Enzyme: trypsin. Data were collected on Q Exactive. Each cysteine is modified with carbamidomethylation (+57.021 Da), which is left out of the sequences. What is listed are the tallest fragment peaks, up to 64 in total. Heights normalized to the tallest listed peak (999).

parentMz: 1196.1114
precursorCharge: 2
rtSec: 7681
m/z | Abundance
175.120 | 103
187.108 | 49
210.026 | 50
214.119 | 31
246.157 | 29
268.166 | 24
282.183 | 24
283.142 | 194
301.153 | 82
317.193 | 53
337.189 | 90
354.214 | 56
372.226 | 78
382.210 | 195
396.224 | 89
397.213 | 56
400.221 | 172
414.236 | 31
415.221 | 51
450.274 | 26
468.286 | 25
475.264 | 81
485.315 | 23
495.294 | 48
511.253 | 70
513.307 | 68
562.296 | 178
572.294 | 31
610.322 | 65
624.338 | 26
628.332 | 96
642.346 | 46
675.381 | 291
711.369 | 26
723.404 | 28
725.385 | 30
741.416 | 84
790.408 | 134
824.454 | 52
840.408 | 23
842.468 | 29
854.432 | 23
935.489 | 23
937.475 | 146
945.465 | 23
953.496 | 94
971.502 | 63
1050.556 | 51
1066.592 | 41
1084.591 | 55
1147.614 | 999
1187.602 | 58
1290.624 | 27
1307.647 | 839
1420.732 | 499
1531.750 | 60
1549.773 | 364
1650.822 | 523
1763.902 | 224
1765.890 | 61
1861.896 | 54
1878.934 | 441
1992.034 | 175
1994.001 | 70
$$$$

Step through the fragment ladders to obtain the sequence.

The precursor ion at m/z 1196.1114 carries charge 2+, so its neutral mass is 2390.208 Da.

Beginning at water plus a proton (19.018), read the y ions from the C-terminus:
y1 175.120: +156.102 = R
y2 246.157: +71.037 = A
y3 317.193: +71.036 = A
y5 475.264: +158.071 = tentatively A + S, or G + T, order unknown
y6 562.296: +87.032 = S
y7 675.381: +113.085 = L/I
y8 790.408: +115.027 = D
y9 937.475: +147.067 = F
y10 1050.556: +113.081 = L/I
y11 1147.614: +97.058 = P
y12 1307.647: +160.033 = C(+57.02)
y13 1420.732: +113.085 = L/I
y14 1549.773: +129.041 = E
y15 1650.822: +101.049 = T
y16 1763.902: +113.080 = L/I
y17 1878.934: +115.032 = D
y18 1992.034: +113.100 = L/I
The whole peptide (MH+) lies 399.18 above the last y ion, matching a stretch that the mass alone does not identify

Reading the b ions from the N-terminus, with a proton (1.007) as the start:
b 214.119: +213.112 = tentatively G + R, or N + V, order unknown
b 301.153: +87.034 = S
b 400.221: +99.068 = V
b 513.307: +113.086 = L/I
b 628.332: +115.025 = D
b 741.416: +113.084 = L/I
b 842.468: +101.052 = T
b 971.502: +129.034 = E
b 1084.591: +113.089 = L/I

That gives <gap 213.112>SVLDLTELCPLFDLS<gap 158.071>AAR; these steps do not settle the rest. I and L are not distinguished.

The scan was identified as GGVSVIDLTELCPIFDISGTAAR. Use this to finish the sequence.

GGV accounts for the 213.112 gap (calc. 213.111).
GT accounts for the 158.071 gap (calc. 158.069).
The peptide's calculated mass is 2390.215 Da.

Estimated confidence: secure
Peak labels: 175.120 is y1 +R, 246.157 is y2 +A, 317.193 is y3 +A, 475.264 is y5 +GT, 562.296 is y6 +S, 675.381 is y7 +I, 790.408 is y8 +D, 937.475 is y9 +F, 1050.556 is y10 +I, 1147.614 is y11 +P, 1307.647 is y12 +C, 1420.732 is y13 +L, 1549.773 is y14 +E, 1650.822 is y15 +T, 1763.902 is y16 +L, 1878.934 is y17 +D, 1992.034 is y18 +I, 214.119 is b3 +GGV, 301.153 is b4 +S, 400.221 is b5 +V, 513.307 is b6 +I, 628.332 is b7 +D, 741.416 is b8 +L, 842.468 is b9 +T, 971.502 is b10 +E, 1084.591 is b11 +L, 1290.624 is y12-NH3, 1531.750 is y14-H2O, 1861.896 is y17-NH3, 283.142 is b4-H2O, 382.210 is b5-H2O, 495.294 is b6-H2O, 610.322 is b7-H2O, 723.404 is b8-H2O, 824.454 is b9-H2O, 953.496 is b10-H2O, 372.226 is a5, 1187.602 is precursor-NH3 2+, 187.108 is internal VS, 415.221 is internal SVID